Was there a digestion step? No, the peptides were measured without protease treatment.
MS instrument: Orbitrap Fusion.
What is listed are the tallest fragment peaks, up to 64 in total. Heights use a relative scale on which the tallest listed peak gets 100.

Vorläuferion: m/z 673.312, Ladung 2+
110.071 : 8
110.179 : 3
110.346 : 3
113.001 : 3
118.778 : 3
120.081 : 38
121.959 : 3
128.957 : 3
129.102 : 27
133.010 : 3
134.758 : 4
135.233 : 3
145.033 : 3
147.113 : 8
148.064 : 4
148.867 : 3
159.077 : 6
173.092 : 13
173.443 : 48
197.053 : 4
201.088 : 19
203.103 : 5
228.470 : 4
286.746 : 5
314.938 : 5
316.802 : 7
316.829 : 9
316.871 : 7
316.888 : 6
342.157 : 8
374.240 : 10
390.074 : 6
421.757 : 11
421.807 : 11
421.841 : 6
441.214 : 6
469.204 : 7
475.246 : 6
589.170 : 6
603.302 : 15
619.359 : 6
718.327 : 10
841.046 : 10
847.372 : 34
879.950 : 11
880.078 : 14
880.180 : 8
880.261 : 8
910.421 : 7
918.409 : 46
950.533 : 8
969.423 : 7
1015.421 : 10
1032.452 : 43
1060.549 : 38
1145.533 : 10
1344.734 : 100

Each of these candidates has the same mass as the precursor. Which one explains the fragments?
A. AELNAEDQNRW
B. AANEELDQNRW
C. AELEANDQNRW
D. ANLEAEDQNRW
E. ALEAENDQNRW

A (AELNAEDQNRW). For the b and y ions, the match counts are 8 for A, 3 for B, 6 for C, 5 for D and 4 for E.

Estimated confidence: confident
Explained peaks: a_2 at 173.09, b_2 at 201.09, y_3 at 475.25, y_4 at 603.30, y_5 at 718.33, y_6 at 847.37, y_7 at 918.41, y_8-17 at 1015.42, y_8 at 1032.45, y_9 at 1145.53